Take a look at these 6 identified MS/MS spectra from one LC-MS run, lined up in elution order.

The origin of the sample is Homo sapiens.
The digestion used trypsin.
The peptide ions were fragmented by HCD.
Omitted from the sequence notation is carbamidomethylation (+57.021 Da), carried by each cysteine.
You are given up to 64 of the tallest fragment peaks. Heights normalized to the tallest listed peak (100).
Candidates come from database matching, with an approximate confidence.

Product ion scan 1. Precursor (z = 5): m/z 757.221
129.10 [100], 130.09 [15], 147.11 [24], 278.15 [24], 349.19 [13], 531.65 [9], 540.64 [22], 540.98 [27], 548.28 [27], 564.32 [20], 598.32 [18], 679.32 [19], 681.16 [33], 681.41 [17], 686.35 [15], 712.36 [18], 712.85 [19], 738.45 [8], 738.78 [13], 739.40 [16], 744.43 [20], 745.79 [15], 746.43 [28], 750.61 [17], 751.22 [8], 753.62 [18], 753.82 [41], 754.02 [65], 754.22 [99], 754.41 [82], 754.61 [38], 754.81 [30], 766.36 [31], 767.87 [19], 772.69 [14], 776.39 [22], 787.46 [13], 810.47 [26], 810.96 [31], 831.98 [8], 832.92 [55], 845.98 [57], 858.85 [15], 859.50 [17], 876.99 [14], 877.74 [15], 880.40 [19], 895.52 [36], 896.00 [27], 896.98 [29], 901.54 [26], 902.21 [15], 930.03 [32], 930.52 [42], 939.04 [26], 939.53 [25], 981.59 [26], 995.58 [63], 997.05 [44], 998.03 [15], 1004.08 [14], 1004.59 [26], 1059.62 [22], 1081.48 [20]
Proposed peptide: YVRKFVLMRANIQAVSLKIQTLKSNNSMAQAMK
How sure: almost certain, 99%
Mods: none
Theoretical neutral mass: 3781.0681 Da
Intensity explained: 69%
Cleavages seen: 17 of 32
Observed mass: 3781.069 Da
Annotated peaks: y_1-H2O 129.10, y_1-NH3 130.09, y_1 147.11, y_2 278.15, y_3 349.19, b_13+++ 540.64, b_13+++ isotope 540.98, y_5 548.28, b_14+++ 564.32, y_16+++ 598.32, y_6 679.32, y_13++ 712.36, b_19+++ 744.43, b_12++ 746.43, parent-H2O^5 753.62, parent-NH3^5 753.82, parent-NH3^5 isotope 754.02, parent-NH3^5 2nd isotope 754.22, parent-NH3^5 3rd isotope 754.41, y_7 766.36, y_14-NH3++ 767.87, y_14++ 776.39, b_13++ 810.47, y_15++ 832.92, b_14++ 845.98, y_8 880.40, b_15++ 895.52, y_16++ 896.98, b_16-H2O++ 930.03, b_16-NH3++ 930.52, b_16++ 939.04, b_17++ 995.58, y_18++ 997.05, b_18++ 1059.62, y_10 1081.48

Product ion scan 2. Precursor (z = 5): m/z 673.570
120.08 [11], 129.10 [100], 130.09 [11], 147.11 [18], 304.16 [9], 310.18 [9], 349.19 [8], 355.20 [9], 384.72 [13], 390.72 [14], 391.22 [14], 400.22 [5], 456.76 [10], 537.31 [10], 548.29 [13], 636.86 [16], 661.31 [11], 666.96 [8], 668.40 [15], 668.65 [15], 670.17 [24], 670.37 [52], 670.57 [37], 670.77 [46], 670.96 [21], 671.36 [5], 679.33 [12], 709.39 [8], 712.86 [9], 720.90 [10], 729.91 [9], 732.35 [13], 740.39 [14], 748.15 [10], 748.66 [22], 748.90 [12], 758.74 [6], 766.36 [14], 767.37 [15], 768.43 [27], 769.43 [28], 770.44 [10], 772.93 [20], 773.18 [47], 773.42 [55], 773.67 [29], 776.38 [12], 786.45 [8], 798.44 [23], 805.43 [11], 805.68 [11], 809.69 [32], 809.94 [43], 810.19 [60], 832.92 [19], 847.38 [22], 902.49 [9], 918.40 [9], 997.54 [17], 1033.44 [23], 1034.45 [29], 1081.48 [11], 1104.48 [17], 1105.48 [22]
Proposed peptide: KFVLMRANIQAVSLKIQTLKSNNSMAQAMK
How sure: highly likely, 90%
Mods: none
Theoretical neutral mass: 3362.8353 Da
Intensity explained: 36%
Cleavages seen: 12 of 29
Observed mass: 3362.814 Da
Annotated peaks: F immonium 120.08, y_1-H2O 129.10, y_1-NH3 130.09, y_1 147.11, y_3 349.19, b_9++ 537.31, y_5 548.29, b_11++ 636.86, parent-NH3^5 670.17, parent-NH3^5 isotope 670.37, parent-NH3^5 2nd isotope 670.57, parent-NH3^5 3rd isotope 670.77, y_6 679.33, b_13-H2O++ 720.90, b_13++ 729.91, y_7 766.36, y_14-H2O++ 767.37, y_14++ 776.38, b_14++ 786.45, y_15++ 832.92, y_10 1081.48

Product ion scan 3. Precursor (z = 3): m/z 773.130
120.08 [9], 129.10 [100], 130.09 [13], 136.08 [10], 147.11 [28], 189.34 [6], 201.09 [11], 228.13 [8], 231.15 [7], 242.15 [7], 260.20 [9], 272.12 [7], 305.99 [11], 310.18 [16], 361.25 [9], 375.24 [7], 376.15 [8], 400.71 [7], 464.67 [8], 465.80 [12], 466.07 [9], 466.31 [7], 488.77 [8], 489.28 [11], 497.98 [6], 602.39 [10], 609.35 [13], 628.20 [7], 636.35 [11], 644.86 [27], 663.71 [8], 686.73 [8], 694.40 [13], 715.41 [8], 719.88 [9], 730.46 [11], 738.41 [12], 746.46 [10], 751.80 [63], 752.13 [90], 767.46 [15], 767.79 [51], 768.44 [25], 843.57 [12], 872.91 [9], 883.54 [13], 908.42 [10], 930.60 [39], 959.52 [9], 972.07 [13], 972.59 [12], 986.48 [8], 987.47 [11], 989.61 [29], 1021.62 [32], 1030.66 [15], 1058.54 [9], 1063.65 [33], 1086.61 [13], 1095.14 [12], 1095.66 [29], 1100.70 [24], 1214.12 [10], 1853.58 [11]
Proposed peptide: KFVLM[Oxidation]RANIQAVSLKIQTLK
How sure: almost certain, 99%
Mods: oxidation on M5
Theoretical neutral mass: 2316.3715 Da
Intensity explained: 49%
Cleavages seen: 12 of 19
Observed mass: 2316.368 Da
Annotated peaks: F immonium 120.08, y_1-H2O 129.10, y_1-NH3 130.09, y_1 147.11, y_2 260.20, y_3 361.25, b_3 375.24, y_8++ 465.80, b_8++ 488.77, y_5 602.39, b_10++ 609.35, b_11-NH3++ 636.35, b_11++ 644.86, b_12++ 694.40, parent-CH4SO+++ 751.80, parent-NH3+++ 767.46, y_7 843.57, y_8 930.60, b_8-NH3 959.52, y_17++ 972.07, y_18-CH4SO++ 989.61, y_18++ 1021.62, y_19-NH3++ 1086.61, y_19++ 1095.14, y_10 1100.70

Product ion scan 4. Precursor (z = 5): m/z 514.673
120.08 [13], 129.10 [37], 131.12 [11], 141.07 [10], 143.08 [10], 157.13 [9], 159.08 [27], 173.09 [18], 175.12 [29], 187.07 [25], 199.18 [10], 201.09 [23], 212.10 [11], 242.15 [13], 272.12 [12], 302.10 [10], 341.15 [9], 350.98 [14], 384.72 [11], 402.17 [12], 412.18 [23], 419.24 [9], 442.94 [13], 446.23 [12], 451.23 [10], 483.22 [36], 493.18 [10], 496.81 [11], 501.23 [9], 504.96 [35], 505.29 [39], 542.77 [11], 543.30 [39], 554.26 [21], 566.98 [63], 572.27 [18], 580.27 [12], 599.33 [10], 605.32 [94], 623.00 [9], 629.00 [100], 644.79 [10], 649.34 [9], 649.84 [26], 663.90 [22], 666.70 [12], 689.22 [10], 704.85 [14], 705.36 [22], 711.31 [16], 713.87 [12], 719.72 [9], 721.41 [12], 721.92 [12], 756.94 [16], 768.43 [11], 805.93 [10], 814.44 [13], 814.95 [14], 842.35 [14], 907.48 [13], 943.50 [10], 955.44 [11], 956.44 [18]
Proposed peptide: AEAAASALADADADLEERLKNLRR
How sure: almost certain, 99%
Mods: none
Theoretical neutral mass: 2568.3256 Da
Intensity explained: 62%
Cleavages seen: 12 of 23
Observed mass: 2568.329 Da
Annotated peaks: internal-AS-H2O 141.07, internal-AA 143.08, internal-AS 159.08, a_2 173.09, y_1 175.12, internal-AD 187.07, b_2 201.09, b_3 272.12, internal-DAD 302.10, y_10+++ 442.94, b_6-H2O 483.22, b_6 501.23, y_12+++ 504.96, y_12+++ isotope 505.29, y_13+++ 543.30, b_7-H2O 554.26, y_14+++ 566.98, b_7 572.27, y_15+++ 605.32, y_16+++ 629.00, y_10++ 663.90, y_17+++ 666.70, y_11++ 721.41, y_11++ isotope 721.92, y_12++ 756.94, y_13-NH3++ 805.93, y_13++ 814.44, y_13++ isotope 814.95, y_15++ 907.48

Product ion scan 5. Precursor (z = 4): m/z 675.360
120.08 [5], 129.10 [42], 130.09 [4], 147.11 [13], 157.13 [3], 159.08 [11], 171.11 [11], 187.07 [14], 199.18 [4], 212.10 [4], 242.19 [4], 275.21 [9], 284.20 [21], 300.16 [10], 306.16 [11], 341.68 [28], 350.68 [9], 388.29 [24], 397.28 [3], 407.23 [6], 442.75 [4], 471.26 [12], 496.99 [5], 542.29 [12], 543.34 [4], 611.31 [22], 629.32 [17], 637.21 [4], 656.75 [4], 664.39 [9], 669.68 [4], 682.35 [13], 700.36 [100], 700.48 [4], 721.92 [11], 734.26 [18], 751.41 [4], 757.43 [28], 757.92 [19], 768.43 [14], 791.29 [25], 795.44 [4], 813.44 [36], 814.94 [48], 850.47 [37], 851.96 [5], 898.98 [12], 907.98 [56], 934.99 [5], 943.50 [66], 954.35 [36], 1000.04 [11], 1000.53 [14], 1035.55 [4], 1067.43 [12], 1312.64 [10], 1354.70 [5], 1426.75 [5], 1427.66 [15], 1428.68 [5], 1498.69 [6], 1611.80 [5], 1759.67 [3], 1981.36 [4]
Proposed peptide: KAEAAASALADADADLEERLKN[Deamidated]LRR
How sure: almost certain, 99%
Mods: deamidation on N22
Theoretical neutral mass: 2697.4046 Da
Intensity explained: 64%
Cleavages seen: 12 of 24
Observed mass: 2697.411 Da
Annotated peaks: internal-AS 159.08, internal-AD 187.07, internal-LK 242.19, internal-LAD 300.16, b_7-H2O++ 306.16, b_8-H2O++ 341.68, b_8++ 350.68, b_9++ 407.23, b_10++ 442.75, b_5 471.26, b_6 542.29, y_8++ 543.34, b_7-H2O 611.31, b_7 629.32, y_10++ 664.39, b_8-H2O 682.35, b_8 700.36, y_11++ 721.92, y_12++ 757.43, b_9-H2O 795.44, b_9 813.44, y_13++ 814.94, y_14++ 850.47, y_15-H2O++ 898.98, y_15++ 907.98, y_16-NH3++ 934.99, y_16++ 943.50, y_17++ 1000.04, y_17++ isotope 1000.53, y_18++ 1035.55

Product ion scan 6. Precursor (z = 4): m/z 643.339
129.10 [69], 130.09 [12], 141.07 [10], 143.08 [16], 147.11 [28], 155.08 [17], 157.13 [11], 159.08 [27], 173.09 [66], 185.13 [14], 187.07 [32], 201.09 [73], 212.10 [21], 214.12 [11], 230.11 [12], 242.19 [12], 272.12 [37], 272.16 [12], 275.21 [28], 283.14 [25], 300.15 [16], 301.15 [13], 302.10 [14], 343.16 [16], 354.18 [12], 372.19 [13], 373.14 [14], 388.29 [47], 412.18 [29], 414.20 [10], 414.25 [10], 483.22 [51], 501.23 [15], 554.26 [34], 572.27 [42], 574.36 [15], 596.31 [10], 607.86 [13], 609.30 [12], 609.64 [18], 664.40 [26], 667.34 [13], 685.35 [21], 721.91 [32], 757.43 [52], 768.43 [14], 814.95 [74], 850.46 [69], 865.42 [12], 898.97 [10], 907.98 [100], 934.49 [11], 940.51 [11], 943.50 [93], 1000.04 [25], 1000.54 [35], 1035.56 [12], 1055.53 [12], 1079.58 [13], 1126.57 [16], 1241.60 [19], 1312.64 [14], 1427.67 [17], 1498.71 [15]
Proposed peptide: AEAAASALADADADLEERLKN[Deamidated]LRR
How sure: highly likely, 90%
Mods: deamidation on N21
Theoretical neutral mass: 2569.3096 Da
Intensity explained: 70%
Cleavages seen: 14 of 23
Observed mass: 2569.327 Da
Annotated peaks: internal-AS-H2O 141.07, internal-AA 143.08, internal-AL-CO 157.13, internal-AS 159.08, a_2 173.09, internal-AL 185.13, internal-AD 187.07, b_2 201.09, internal-AAS-H2O 212.10, internal-AAA 214.12, internal-AAS 230.11, internal-LK 242.19, b_3 272.12, internal-SAL 272.16, internal-LAD 300.15, internal-AAAS 301.15, internal-DAD 302.10, b_4 343.16, internal-ADAD 373.14, b_5 414.20, b_6-H2O 483.22, b_6 501.23, b_7-H2O 554.26, b_7 572.27, y_9++ 607.86, y_10++ 664.40, b_8-H2O 667.34, b_8 685.35, y_11++ 721.91, y_12++ 757.43, y_13++ 814.95, y_14++ 850.46, y_15-H2O++ 898.97, y_15++ 907.98, y_16-H2O++ 934.49, y_16++ 943.50, y_17++ 1000.04, y_17++ isotope 1000.54, y_18++ 1035.56